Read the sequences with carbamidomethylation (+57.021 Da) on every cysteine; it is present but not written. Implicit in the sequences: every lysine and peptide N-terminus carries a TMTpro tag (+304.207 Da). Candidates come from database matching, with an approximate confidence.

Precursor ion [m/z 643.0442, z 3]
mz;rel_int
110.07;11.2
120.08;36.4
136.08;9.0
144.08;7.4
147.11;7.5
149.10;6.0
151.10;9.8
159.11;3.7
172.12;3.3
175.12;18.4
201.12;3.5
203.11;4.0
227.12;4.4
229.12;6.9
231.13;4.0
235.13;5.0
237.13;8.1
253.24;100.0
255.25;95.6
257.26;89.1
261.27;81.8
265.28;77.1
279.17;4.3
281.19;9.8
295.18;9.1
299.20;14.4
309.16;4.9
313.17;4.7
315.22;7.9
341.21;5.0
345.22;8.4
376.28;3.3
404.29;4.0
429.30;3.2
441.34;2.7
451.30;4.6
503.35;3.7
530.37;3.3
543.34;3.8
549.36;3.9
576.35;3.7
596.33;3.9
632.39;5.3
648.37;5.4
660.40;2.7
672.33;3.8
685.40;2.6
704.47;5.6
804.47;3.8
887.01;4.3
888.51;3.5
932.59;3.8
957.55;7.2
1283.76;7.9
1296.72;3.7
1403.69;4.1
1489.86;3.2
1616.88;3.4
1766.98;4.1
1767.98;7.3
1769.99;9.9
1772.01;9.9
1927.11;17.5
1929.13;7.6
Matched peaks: 175.12 [y1] | 704.47 [y3] | 932.59 [y5] | 648.37 [y8++] | 404.29 [b1] | 503.35 [b2] | 632.39 [b3] | 376.28 [a1] | 120.08 [imm(F)]
Possible identities:
1. VVEFSELDKPR, 0.90
Elemental formula: C75[13C]14H145N17[15N]4O25 | Error: +1.9 ppm | Bond coverage: 6 of 10 | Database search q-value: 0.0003 | Precursor neutral mass: 1926.111 Da | Residues whose order the peaks leave open: F4-E6, L7-D8, K9-P10

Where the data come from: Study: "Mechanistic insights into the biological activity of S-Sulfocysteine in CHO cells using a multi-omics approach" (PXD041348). The sample under study is from Cricetulus griseus. Conditions of this sample: run type: fraction series; strain: CHO-K1 GS; material: cells; extract: tryptic peptides, high pH reversed-phase fraction; fraction: fraction 3. The protease used was trypsin. Source instrument: timsTOF Pro.